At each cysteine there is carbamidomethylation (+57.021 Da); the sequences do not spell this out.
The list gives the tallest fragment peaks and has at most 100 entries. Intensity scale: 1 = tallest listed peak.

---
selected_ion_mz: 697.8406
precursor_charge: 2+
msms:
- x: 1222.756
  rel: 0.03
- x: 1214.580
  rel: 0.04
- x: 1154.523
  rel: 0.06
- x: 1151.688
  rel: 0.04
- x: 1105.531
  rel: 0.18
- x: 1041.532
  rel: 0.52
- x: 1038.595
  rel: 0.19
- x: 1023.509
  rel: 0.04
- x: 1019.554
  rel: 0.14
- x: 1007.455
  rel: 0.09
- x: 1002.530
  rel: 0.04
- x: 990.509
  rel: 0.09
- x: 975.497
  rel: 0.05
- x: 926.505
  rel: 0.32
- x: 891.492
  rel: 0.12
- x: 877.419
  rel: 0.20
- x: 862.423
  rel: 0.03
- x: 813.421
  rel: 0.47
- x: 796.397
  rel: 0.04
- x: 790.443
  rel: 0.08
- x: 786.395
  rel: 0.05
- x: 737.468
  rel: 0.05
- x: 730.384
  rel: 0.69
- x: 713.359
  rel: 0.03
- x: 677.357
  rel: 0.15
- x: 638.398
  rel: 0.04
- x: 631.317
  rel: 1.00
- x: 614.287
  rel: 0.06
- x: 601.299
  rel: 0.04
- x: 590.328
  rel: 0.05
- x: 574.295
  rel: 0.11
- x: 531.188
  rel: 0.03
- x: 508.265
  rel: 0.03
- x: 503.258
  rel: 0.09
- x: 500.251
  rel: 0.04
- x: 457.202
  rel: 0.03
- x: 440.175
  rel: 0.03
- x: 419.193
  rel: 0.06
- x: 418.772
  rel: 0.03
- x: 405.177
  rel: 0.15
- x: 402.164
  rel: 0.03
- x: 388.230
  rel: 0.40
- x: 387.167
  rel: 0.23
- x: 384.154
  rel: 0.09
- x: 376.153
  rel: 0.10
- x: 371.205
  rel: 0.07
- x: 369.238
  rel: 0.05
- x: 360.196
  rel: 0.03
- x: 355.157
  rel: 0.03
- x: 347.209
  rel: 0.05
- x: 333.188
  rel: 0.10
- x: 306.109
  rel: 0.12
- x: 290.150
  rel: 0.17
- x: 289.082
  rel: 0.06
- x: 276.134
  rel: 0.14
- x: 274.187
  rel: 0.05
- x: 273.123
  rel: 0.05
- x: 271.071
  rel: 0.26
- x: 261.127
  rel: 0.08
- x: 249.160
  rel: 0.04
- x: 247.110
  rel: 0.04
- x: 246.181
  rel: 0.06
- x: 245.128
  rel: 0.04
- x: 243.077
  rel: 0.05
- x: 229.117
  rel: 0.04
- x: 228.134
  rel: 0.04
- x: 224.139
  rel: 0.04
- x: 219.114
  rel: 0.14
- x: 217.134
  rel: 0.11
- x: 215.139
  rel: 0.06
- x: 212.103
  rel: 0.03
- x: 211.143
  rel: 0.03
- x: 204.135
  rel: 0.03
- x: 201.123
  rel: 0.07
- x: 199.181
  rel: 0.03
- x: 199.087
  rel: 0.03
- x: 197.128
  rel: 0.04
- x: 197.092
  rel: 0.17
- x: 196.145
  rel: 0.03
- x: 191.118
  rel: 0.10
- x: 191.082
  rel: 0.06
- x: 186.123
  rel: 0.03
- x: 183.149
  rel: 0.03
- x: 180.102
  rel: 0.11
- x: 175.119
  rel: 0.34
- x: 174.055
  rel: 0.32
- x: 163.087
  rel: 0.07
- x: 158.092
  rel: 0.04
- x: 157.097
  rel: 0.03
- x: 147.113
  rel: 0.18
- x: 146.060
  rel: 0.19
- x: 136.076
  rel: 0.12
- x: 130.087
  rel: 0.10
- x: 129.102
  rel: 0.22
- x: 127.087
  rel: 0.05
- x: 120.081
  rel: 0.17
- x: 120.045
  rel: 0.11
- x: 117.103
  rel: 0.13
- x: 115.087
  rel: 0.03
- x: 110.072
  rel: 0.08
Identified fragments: y6 at 631.317, y7 at 730.384, y10-CH4SO at 1041.532, y8-CH4SO at 813.421, y3 at 388.230, y1 at 175.119, y9-CH4SO at 926.505, b3-H2O at 387.167, y8 at 877.419, y10 at 1105.531, b2 at 290.150, b3 at 405.177, y5 at 574.295, int DLM(+15.99) at 376.153, y9 at 990.509, b9 at 1007.455, y4 at 503.258, y3-NH3 at 371.205, y6-NH3 at 614.287, int W(+3.99)DL at 419.193, y2 at 274.187, b4-H2O at 500.251, b5-CH4SO at 601.299, int VGA at 228.134, y1-NH3 at 158.092, int LM(+15.99)V at 360.196, y7-NH3 at 713.359
ID: VW(+3.99)DLM(+15.99)VGADNVR (probable, 85%)
Modified residues: oxidation to kynurenine on W2 and oxidation on M5
Mass error: +0.5 ppm
Intensity explained: 50%
Backbone bonds with an ion: 10 of 11
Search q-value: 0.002
Observed mass: 1393.667 Da

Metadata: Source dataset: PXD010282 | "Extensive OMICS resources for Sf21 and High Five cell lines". The study covers Spodoptera frugiperda and Trichoplusia ni. The protein sample was treated with trypsin for digestion. Fragment peaks have been charge-reduced to 1+ wherever their charge could be determined.